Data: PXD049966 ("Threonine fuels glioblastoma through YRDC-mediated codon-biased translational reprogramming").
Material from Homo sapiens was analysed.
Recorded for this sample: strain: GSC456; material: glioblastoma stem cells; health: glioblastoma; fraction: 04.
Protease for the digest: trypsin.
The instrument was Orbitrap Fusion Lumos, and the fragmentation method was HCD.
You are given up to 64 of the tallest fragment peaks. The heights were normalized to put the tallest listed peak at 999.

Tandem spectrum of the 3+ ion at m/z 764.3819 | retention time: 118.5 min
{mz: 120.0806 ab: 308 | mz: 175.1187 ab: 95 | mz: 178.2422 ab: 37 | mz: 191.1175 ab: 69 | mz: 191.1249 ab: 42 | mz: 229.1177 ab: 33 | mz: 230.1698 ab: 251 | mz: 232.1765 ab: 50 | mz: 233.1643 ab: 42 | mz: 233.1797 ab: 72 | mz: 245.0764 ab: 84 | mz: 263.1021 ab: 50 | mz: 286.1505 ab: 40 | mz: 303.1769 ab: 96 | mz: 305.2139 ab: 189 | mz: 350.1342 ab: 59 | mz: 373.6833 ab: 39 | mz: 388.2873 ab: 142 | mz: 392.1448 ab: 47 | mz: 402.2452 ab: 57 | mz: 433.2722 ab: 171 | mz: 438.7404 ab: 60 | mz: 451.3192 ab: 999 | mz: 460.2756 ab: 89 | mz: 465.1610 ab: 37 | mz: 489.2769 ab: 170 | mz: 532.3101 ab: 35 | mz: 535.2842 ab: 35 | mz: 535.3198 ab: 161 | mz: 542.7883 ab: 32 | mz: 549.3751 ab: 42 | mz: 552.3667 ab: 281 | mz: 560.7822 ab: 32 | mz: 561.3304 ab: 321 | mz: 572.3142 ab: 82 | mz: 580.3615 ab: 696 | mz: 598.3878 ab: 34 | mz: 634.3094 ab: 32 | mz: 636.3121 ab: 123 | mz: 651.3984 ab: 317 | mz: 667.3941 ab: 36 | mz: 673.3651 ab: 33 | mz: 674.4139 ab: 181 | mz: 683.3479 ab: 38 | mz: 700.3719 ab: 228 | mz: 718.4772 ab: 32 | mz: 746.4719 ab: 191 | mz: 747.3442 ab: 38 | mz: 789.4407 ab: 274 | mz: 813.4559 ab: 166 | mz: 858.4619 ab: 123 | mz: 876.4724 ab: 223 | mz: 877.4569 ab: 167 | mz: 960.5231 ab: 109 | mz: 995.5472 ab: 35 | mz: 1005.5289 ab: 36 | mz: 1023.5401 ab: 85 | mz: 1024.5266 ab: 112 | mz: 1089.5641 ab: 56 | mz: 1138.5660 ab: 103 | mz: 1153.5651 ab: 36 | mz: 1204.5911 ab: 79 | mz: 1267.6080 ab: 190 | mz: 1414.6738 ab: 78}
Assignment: (tmtpro)-QQLDSFDEFIQM(ox)SVQR [high]
Modified residues: a TMTpro tag on the N-terminus and oxidation on M12; Elemental formula: C93[13C]7H156N24[15N]2O33S; Theoretical neutral mass: 2290.1224 Da; Share of listed intensity explained: 51%; Cleavages seen: 14 of 15; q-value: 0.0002; Source protein: DNA-directed RNA polymerase II subunit RPB2 (POLR2B, P30876); Residues: 42-57; Species: Homo sapiens; Neutral mass: 2290.124 Da; Order taken from the database: I10-Q11
Annotated peaks:
m/z 120.0806: immonium F
m/z 175.1187: y1
m/z 286.1505: y2-NH3
m/z 303.1769: y2
m/z 305.2139: cleaved tag
m/z 350.1342: internal DSF
m/z 373.6833: y6-H2O++
m/z 392.1448: internal FDE
m/z 402.2452: y3
m/z 433.2722: b1
m/z 465.1610: internal DSFD
m/z 489.2769: y4
m/z 561.3304: b2
m/z 572.3142: y5-CH4SO
m/z 636.3121: y5
m/z 674.4139: b3
m/z 700.3719: y6-CH4SO
m/z 747.3442: y6-NH3
m/z 789.4407: b4
m/z 813.4559: y7-CH4SO
m/z 858.4619: b5-H2O
m/z 876.4724: b5
m/z 877.4569: y7
m/z 960.5231: y8-CH4SO
m/z 995.5472: a6
m/z 1005.5289: b6-H2O
m/z 1023.5401: b6
m/z 1024.5266: y8
m/z 1089.5641: y9-CH4SO
m/z 1138.5660: b7
m/z 1153.5651: y9
m/z 1204.5911: y10-CH4SO
m/z 1267.6080: b8
m/z 1414.6738: b9